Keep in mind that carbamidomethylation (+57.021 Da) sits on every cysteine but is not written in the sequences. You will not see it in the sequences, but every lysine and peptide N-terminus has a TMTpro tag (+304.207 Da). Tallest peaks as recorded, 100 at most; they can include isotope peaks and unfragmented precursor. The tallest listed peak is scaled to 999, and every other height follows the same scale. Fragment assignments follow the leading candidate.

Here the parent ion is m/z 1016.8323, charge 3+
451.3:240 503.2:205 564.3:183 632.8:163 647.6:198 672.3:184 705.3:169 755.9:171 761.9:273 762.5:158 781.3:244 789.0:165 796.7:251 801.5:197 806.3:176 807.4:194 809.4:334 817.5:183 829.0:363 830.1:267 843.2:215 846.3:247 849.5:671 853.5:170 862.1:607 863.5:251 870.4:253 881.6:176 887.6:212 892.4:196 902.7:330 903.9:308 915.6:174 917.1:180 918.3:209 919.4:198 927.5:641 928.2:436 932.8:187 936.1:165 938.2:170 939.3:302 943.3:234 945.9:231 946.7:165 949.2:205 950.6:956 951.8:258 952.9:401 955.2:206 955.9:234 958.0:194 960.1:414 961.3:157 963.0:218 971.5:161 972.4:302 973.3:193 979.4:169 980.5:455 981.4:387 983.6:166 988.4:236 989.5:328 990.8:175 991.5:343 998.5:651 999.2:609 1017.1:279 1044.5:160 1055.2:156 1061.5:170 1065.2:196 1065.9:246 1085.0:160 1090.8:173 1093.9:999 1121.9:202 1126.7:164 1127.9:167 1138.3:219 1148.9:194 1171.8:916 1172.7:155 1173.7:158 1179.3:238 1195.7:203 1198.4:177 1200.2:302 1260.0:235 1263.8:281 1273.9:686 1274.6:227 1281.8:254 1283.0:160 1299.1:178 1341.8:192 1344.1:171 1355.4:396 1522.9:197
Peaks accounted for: 503.2 = y4, 806.3 = y7, 862.1 = b14-18^2+, 863.5 = y8, 927.5 = b15^2+, 955.9 = b16^2+, 1093.9 = b18^2+, 1138.3 = y10, 1171.8 = b20^2+, 1195.7 = y11 or a9, 1200.2 = b21^2+, 1273.9 = b22^2+, 1355.4 = b23^2+, 1522.9 = b12
Candidate peptides:
1) AFMEALQAGADISMIGQFGVGFYSAY [tentative]

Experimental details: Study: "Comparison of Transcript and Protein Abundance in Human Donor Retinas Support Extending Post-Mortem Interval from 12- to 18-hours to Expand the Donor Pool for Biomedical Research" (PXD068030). Organism(s): Homo sapiens. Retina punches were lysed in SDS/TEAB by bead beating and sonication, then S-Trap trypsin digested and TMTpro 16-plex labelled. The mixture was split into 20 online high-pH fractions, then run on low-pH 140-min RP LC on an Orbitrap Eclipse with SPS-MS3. Proteolytic enzyme: trypsin. Mass spectrometer Orbitrap Eclipse, fragmentation CID. Fragments were measured at unit resolution, so match them within 0.5 m/z.